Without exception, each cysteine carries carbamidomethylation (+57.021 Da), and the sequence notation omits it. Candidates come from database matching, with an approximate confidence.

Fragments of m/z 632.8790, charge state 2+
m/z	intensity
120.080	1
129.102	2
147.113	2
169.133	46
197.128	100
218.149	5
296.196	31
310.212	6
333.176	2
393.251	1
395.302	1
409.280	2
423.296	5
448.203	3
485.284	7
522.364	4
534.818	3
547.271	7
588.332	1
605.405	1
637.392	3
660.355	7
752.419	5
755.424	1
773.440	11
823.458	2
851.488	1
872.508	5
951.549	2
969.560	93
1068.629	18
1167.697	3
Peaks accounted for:
147.11  y1
218.15  y2
333.18  y3
448.20  y4
547.27  y5
660.36  y6
773.44  y7
872.51  y8
969.56  y9
485.28  y9(2+)
1068.63  y10
534.82  y10(2+)
1167.70  y11
197.13  b2
296.20  b3
393.25  b4
605.41  b6
129.10  y1-H2O
755.42  y7-H2O
951.55  y9-H2O
169.13  a2
310.21  int. PVL
409.28  int. VPVL
423.30  int. PVLI
522.36  int. PVLIV
637.39  int. PVLIVD
Peptide matches:
1. PVVPVLIVDDAK | high
Formula: C59H101N13O17 | Calculated mass: 1263.7438 Da | Mass error: -0.3 ppm | Intensity explained: 97% | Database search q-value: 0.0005 | Termini: one end was not made by the enzyme

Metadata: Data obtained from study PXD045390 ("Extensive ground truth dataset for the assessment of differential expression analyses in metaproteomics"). Protease: trypsin. Instrument: Orbitrap Exploris 480, HCD.